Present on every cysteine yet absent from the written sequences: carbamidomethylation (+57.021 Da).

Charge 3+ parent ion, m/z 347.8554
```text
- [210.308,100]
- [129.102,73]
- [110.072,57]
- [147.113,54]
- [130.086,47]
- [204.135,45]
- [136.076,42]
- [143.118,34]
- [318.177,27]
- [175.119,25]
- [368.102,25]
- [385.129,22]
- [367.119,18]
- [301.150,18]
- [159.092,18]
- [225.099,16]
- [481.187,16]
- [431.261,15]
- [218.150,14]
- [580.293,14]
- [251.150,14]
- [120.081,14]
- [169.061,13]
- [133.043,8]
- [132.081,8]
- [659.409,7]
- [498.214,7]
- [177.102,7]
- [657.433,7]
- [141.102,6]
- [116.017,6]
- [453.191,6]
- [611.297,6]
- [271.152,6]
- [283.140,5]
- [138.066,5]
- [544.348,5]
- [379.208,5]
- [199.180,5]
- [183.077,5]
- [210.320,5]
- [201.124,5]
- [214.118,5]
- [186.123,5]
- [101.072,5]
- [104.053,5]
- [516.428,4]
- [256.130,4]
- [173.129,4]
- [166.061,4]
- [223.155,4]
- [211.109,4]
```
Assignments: 129.102 y1-H2O, 110.072 H immonium, 147.113 y1, 130.086 y1-NH3, 204.135 y2, 318.177 y3, 385.129 b3, 367.119 b3-H2O, 301.150 y3-NH3, 431.261 y4, 133.043 a1, 498.214 b4, 657.433 y6, 611.297 b5, 544.348 y5, 186.123 y2-H2O
Matches:
* CSHILINGK 0.99
Mods: only the fixed ones
Monoisotopic mass: 1040.5437 Da
Cleavages seen: 6 of 8
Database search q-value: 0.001
Neutral mass: 1040.544 Da

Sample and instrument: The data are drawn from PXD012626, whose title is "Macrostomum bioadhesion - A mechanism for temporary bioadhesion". Species: Macrostomum lignano. Recorded for this sample: strain: DV1; material: tail tissue; extract: deglycosylated. Peptides were produced with trypsin as the protease. Fragment spectra were generated by HCD and measured on Q Exactive.